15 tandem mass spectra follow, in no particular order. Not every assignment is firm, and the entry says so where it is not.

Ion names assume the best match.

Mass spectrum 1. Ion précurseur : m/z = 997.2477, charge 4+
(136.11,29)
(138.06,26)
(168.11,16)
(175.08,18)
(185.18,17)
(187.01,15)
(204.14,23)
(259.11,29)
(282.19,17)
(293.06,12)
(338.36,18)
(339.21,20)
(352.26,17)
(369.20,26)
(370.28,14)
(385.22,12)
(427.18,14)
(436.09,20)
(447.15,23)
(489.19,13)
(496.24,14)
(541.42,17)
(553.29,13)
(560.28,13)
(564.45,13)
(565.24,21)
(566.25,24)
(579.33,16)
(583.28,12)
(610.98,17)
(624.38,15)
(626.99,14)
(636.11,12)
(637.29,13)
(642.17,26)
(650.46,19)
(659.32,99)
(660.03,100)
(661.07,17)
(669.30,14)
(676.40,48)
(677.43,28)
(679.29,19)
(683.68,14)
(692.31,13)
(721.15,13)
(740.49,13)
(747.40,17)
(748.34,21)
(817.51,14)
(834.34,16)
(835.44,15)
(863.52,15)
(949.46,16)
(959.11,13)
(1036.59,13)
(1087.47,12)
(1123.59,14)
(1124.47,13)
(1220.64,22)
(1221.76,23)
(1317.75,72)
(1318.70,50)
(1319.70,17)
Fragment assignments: nothing assigned
Proposed peptides: not identified

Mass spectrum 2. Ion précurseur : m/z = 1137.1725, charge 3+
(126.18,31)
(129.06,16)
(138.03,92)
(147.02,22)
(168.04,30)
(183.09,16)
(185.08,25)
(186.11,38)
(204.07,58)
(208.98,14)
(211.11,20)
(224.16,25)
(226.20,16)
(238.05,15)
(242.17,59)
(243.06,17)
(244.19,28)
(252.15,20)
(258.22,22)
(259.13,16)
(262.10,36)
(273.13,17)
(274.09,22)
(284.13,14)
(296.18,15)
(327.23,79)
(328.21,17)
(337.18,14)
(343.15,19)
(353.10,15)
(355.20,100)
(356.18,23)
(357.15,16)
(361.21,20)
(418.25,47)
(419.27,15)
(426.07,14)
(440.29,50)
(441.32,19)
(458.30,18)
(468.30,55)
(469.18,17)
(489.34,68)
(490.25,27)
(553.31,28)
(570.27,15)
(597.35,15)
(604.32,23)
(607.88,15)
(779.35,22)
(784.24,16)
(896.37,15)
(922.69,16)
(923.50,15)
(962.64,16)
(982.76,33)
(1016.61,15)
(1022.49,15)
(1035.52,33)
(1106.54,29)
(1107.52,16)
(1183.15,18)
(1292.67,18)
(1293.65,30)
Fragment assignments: nothing assigned
Proposed peptides: unknown

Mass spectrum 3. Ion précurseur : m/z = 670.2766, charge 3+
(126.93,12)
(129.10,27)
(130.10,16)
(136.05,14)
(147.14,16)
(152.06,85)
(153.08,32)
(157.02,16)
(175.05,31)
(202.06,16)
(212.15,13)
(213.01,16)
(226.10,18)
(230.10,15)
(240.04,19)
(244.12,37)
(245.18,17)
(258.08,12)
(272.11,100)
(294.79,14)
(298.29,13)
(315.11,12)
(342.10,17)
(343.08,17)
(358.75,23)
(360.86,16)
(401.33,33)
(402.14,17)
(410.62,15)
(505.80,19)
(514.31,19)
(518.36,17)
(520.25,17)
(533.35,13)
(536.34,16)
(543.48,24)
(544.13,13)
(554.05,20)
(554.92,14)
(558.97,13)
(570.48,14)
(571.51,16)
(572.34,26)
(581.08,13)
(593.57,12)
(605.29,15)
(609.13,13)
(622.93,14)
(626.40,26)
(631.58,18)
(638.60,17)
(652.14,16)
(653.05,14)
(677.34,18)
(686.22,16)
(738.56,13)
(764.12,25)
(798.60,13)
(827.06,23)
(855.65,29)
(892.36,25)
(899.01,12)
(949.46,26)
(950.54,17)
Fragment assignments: 136.05 (Y immonium) | 175.05 (y1) | 202.06 (b3) | 401.33 (y3) | 514.31 (y4) | 677.34 (y5) | 892.36 (y8) | 899.01 (y18-98^2) | 949.46 (y9) | 950.54 (y9 iso1)
Proposed peptides: {"GGSGGSTDS[Phospho]HHGGASYIPER": "low", "GGSGGS[Phospho]TDSHHGGASYIPER": "very low", "GGSGGST[Phospho]DSHHGGASYIPER": "very low"}

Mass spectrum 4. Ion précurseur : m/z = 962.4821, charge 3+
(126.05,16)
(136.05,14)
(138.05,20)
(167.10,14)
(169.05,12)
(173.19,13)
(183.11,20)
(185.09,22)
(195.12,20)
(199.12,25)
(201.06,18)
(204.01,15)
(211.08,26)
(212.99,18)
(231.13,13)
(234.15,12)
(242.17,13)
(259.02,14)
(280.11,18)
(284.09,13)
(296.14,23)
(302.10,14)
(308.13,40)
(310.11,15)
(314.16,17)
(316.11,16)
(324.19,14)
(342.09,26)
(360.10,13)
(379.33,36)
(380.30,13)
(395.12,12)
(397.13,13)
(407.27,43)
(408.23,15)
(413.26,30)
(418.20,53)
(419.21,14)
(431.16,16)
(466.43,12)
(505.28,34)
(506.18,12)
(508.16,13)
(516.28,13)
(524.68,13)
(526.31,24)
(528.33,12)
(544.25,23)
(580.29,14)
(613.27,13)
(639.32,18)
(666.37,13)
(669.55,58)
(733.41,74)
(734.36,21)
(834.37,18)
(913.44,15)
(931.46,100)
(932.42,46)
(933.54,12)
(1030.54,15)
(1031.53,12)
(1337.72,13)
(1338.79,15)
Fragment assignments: 231.13 (b2) | 234.15 (y2) | 342.09 (b3-18) | 360.10 (b3) | 413.26 (b4-18) | 418.20 (y4) | 419.21 (y4 iso1) | 431.16 (b4) | 466.43 (y9^2) | 505.28 (y5) | 506.18 (y5 iso1) | 526.31 (b5-18) | 544.25 (b5) | 639.32 (b6-18) | 669.55 (y13^2) | 733.41 (y7) | 734.36 (y7 iso1) | 834.37 (y8) | 913.44 (y9-18 or y17-18^2) | 931.46 (y9) | 932.42 (y9 iso1) | 1030.54 (y10) | 1031.53 (y10 iso1) | 1337.72 (y13)
Proposed peptides: {"ETEALLQSIGIS[Phospho]PEPPLVPTPMSPSSK": "medium", "ETEALLQS[Phospho]IGISPEPPLVPTPMSPSSK": "very low"}

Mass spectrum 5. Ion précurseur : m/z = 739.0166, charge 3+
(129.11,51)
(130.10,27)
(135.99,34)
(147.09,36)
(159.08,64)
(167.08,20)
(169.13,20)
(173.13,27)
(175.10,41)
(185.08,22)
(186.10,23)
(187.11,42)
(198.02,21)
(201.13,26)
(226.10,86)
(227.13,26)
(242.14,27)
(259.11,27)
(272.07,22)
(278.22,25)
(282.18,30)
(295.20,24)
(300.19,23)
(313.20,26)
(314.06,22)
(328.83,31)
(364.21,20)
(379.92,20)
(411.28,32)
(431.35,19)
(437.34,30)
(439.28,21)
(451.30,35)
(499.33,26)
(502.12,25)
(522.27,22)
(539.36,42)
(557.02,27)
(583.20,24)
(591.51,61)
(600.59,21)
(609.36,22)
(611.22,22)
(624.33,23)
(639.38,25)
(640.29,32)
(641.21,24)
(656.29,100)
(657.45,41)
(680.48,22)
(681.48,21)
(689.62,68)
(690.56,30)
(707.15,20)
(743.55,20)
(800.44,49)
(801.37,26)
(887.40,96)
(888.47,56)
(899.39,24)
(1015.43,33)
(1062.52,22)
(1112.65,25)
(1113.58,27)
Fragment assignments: nothing assigned
Proposed peptides: no confident match

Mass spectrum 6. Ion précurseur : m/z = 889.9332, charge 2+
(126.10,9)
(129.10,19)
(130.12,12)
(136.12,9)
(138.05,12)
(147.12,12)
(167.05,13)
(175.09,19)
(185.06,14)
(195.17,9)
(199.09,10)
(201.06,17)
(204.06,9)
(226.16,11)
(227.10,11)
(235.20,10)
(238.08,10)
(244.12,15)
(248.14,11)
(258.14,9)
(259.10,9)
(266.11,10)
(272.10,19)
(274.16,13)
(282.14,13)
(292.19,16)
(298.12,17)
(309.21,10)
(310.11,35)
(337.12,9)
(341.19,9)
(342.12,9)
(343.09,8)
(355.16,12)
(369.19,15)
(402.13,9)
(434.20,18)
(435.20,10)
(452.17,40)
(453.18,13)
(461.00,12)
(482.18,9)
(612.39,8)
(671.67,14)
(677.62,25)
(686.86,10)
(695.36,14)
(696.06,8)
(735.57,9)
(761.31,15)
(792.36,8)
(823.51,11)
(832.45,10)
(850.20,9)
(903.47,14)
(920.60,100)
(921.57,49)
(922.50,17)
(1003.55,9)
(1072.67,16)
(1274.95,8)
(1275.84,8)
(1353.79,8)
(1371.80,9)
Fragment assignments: 175.09 (y1) | 272.10 (y2-17) | 282.14 (a3) | 292.19 (b3-18) | 310.11 (b3) | 402.13 (y3) | 461.00 (y8^2) | 612.39 (y5) | 735.57 (y13^2) | 761.31 (b8-98) | 823.51 (y7) | 903.47 (y8-17) | 920.60 (y8) | 921.57 (y8 iso1) | 1003.55 (y9-98) | 1371.80 (y13-98)
Proposed peptides: {"ATHPPSST[Phospho]PPNPLLNR": "medium", "ATHPPS[Phospho]STPPNPLLNR": "very low", "ATHPPSS[Phospho]TPPNPLLNR": "very low"}

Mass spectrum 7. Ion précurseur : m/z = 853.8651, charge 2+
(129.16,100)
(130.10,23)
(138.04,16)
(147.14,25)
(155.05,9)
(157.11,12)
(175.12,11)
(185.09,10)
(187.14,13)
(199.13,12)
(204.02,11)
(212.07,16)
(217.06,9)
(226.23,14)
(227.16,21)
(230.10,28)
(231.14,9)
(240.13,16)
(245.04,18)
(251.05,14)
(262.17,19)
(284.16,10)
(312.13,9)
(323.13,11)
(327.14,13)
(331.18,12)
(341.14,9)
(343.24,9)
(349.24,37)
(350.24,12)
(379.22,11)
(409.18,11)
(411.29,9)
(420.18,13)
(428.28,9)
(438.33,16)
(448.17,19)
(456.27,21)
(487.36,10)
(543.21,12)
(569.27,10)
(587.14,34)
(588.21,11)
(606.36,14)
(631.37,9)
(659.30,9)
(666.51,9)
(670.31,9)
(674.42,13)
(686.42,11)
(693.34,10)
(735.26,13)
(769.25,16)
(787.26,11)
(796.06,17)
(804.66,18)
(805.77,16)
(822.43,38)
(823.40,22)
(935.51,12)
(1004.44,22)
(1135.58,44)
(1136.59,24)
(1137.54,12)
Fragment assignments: 129.16 (y1-18) | 147.14 (y1) | 217.06 (a2) | 227.16 (b2-18) | 245.04 (b2) | 262.17 (y2) | 331.18 (y3-18) | 349.24 (y3) | 350.24 (y3 iso1) | 448.17 (y4) | 456.27 (b4-18) | 587.14 (b5-18) | 606.36 (y6) | 674.42 (b13-98^2 or b6-98) | 735.26 (y7) | 822.43 (y8) | 823.40 (y8 iso1) | 935.51 (y9) | 1004.44 (y10-98) | 1135.58 (y11-98) | 1136.59 (y11-98 iso1)
Proposed peptides: {"EDTKMS[Phospho]ISEGTVSDK": "fairly high", "EDT[Phospho]KMSISEGTVSDK": "very low"}

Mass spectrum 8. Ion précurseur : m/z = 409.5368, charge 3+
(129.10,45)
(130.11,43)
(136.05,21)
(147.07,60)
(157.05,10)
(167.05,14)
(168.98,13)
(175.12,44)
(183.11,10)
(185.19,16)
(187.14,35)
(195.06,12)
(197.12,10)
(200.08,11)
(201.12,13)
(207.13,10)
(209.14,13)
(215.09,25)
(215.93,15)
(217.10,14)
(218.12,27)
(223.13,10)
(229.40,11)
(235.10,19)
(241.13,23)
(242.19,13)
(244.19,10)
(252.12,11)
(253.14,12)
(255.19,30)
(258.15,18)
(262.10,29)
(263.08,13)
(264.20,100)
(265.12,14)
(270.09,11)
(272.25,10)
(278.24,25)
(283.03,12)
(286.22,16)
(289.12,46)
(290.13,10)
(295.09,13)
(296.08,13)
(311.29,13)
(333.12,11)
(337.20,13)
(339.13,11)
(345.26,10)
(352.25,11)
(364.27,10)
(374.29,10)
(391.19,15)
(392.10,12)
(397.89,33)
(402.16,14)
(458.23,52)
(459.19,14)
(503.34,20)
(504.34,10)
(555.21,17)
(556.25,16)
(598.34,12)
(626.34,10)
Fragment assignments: 129.10 (y1-18) | 147.07 (y1) | 200.08 (y2-18) | 201.12 (y2-17) | 218.12 (y2) | 241.13 (b2-17) | 252.12 (y5^2) | 258.15 (b2) | 289.12 (y3) | 364.27 (b7-98^2) | 402.16 (y4) | 458.23 (b4-98) | 459.19 (b4-98 iso1) | 503.34 (y5) | 626.34 (b6-98)
Proposed peptides: {"TRMS[Phospho]PATIAAK": "fairly high", "T[Phospho]RMSPATIAAK": "very low"}

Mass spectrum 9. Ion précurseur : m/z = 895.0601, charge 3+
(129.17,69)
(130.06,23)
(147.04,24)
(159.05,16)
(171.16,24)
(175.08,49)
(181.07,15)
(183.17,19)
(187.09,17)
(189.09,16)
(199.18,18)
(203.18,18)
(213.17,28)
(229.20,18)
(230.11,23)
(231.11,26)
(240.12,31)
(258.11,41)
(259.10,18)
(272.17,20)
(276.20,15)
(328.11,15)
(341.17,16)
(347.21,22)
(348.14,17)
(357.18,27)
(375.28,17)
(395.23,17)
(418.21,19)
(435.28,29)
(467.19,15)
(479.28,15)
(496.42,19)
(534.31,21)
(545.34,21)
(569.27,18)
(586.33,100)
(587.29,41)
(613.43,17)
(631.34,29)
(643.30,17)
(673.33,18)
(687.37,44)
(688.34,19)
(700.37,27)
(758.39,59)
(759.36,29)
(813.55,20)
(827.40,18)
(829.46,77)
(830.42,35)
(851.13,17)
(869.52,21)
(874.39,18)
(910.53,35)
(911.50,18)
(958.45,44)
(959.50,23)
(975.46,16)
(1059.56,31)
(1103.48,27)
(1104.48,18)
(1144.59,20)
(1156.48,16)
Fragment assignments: nothing assigned
Proposed peptides: unassigned

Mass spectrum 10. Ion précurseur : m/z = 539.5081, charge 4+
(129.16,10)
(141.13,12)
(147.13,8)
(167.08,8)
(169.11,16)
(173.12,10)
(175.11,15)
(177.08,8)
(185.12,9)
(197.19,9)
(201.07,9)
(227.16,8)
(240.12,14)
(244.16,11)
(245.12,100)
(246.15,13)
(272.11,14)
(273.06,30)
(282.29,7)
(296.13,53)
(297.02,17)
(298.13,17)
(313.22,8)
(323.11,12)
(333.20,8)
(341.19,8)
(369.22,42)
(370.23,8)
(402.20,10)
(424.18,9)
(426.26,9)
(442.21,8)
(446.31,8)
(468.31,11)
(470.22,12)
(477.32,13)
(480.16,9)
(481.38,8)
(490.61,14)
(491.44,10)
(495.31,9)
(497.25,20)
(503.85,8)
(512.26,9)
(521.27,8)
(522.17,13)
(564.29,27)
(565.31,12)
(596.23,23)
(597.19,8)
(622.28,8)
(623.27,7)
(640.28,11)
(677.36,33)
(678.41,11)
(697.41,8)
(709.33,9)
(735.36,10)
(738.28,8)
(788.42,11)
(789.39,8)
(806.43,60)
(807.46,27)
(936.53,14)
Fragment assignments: 175.11 (y1) | 185.12 (y3^2) | 272.11 (y2) | 369.22 (y3) | 370.23 (y3 iso1) | 497.25 (y4) | 640.28 (b6-98) | 697.41 (y6) | 709.33 (y14^2) | 738.28 (b6) | 936.53 (y9)
Proposed peptides: {"TS[Phospho]PEQDLPAEAPAATVQPPR": "fairly high", "T[Phospho]SPEQDLPAEAPAATVQPPR": "very low"}

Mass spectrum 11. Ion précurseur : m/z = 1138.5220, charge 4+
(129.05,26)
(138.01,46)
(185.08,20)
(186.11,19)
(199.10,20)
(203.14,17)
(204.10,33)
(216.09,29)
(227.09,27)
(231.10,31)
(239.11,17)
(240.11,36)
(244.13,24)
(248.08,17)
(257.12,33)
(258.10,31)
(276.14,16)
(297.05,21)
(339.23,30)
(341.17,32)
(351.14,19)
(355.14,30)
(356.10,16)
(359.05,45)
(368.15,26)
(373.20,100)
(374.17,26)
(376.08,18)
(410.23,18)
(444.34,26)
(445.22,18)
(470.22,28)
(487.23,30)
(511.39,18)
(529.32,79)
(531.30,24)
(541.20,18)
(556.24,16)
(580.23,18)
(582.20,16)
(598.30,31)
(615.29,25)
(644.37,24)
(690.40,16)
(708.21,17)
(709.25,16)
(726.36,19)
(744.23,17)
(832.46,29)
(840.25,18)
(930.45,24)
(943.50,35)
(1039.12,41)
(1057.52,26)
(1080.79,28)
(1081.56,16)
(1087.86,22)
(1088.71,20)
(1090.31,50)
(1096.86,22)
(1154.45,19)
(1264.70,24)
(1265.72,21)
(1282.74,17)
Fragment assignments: nothing assigned
Proposed peptides: unidentified

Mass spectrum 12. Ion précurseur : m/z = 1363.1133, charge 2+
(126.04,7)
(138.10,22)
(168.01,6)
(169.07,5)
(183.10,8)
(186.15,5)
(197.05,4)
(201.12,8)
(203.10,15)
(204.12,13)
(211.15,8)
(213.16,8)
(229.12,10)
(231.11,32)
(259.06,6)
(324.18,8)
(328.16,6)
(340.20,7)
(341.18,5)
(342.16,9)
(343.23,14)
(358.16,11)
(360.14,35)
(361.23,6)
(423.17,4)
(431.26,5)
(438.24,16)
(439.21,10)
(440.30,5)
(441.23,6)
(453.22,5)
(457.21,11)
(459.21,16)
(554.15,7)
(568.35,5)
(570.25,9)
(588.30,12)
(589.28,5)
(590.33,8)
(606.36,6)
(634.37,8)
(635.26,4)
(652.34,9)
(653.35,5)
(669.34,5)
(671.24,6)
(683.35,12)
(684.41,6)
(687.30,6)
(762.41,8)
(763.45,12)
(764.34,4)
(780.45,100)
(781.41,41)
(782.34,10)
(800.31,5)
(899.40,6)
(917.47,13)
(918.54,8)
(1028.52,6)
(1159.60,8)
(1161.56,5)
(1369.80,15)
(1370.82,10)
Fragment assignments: 203.10 (a2) | 213.16 (b2-18) | 229.12 (y2-17) | 231.11 (b2) | 342.16 (b3-18) | 343.23 (y3) | 360.14 (b3) | 361.23 (b3 iso1) | 431.26 (a4) | 441.23 (b4-18) | 457.21 (y4) | 459.21 (b4) | 568.35 (y5-18) | 570.25 (b5-18) | 588.30 (b5) | 589.28 (b5 iso1) | 669.34 (b6-18) | 683.35 (y6) | 684.41 (y6 iso1) | 687.30 (b6) | 762.41 (y7-18) | 763.45 (y7-17) | 764.34 (y7-17 iso1) | 780.45 (y7) | 781.41 (y7 iso1) | 899.40 (y8-18) | 917.47 (y8) | 918.54 (y8 iso1) | 1028.52 (y9-18) | 1159.60 (y10) | 1369.80 (y12) | 1370.82 (y12 iso1)
Proposed peptides: {"TEEVEVES[Phospho]EEDPILEHPPENPVK": "high"}

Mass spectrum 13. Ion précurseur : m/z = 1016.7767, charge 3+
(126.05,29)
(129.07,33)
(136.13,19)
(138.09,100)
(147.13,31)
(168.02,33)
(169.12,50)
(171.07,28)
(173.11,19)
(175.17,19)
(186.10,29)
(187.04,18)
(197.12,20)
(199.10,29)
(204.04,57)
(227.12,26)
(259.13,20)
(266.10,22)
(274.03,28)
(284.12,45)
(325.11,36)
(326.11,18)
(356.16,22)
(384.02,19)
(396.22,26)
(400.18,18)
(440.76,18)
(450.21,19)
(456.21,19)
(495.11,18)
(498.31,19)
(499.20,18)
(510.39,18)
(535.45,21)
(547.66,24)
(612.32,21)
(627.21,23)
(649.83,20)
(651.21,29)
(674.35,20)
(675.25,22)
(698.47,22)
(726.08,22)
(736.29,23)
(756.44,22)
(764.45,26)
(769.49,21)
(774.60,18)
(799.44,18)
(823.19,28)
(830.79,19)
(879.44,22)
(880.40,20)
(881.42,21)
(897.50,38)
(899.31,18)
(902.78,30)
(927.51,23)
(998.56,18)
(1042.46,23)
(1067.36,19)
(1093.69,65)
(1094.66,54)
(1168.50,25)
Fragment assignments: 129.07 (y1-18) | 136.13 (Y immonium) | 147.13 (y1) | 171.07 (a2) | 199.10 (b2) | 284.12 (y2) | 498.31 (y4) | 651.21 (b6) | 698.47 (y6) | 764.45 (b7) | 769.49 (y7) | 830.79 (b15^2) | 879.44 (y8-18) | 881.42 (y16^2) | 897.50 (y8) | 927.51 (b8) | 1042.46 (b9) | 1093.69 (y10) | 1094.66 (y10 iso1) | 1168.50 (b11-18)
Proposed peptides: {"TPEEHGLYDGSTDEES[Phospho]GAPVQAAETLHK": "medium", "TPEEHGLYDGS[Phospho]TDEESGAPVQAAETLHK": "very low", "TPEEHGLYDGST[Phospho]DEESGAPVQAAETLHK": "very low"}

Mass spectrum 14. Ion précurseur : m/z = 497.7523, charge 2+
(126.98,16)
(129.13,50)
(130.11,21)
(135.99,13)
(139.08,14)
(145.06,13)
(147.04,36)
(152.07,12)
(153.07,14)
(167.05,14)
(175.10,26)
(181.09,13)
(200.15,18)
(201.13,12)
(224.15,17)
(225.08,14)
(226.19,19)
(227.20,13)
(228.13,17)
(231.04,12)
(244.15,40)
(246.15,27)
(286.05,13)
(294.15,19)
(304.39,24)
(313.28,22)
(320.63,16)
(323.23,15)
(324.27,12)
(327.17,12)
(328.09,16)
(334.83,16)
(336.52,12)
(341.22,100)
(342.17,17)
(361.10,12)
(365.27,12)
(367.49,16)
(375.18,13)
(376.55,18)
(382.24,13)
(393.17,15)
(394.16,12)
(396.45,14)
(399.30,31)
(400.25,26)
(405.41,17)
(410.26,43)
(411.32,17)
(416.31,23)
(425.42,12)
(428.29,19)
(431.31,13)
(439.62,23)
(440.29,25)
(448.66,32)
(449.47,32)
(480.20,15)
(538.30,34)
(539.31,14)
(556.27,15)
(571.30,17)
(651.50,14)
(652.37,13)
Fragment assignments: 126.98 (b2-18) | 129.13 (y1-18) | 145.06 (b2) | 147.04 (y1) | 226.19 (y2-18) | 228.13 (b3-18) | 244.15 (y2) | 246.15 (b3) | 323.23 (y3-18) | 341.22 (y3) | 410.26 (y4-98) | 411.32 (y4-98 iso1) | 448.66 (precursor-98^2) | 538.30 (y5-98) | 539.31 (y5-98 iso1) | 556.27 (b6-98) | 651.50 (y6-98)
Proposed peptides: {"SGTLKS[Phospho]PPK": "fairly high"}

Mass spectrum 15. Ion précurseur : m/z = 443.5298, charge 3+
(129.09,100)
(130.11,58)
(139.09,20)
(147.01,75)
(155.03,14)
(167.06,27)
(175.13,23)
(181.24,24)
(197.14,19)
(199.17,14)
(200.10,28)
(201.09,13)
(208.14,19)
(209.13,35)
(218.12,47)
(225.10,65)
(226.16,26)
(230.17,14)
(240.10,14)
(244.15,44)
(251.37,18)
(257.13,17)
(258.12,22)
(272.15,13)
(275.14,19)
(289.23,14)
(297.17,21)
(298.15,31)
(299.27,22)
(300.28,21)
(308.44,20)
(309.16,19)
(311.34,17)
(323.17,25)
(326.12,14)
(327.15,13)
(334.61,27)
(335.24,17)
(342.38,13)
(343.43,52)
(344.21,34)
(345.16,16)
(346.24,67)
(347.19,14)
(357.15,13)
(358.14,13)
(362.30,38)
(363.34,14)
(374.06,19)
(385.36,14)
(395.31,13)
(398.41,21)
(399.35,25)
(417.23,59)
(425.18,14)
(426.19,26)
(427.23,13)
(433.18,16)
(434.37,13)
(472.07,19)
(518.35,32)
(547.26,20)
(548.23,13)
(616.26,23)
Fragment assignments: 129.09 (y1-18) | 147.01 (y1) | 197.14 (a2) | 209.13 (y5^2) | 218.12 (y2) | 225.10 (b2) | 289.23 (y3) | 346.24 (y4) | 362.30 (b3 or b12-98^3) | 417.23 (y5) | 433.18 (b4) | 518.35 (y6) | 547.26 (b5) | 616.26 (b6-98)
Proposed peptides: {"SHHANS[Phospho]PTAGAAK": "fairly high"}

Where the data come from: Source organism: Mus musculus. The mass spectrometer used for acquisition was Orbitrap Fusion Lumos. Fragment m/z values are accurate only to about 0.5.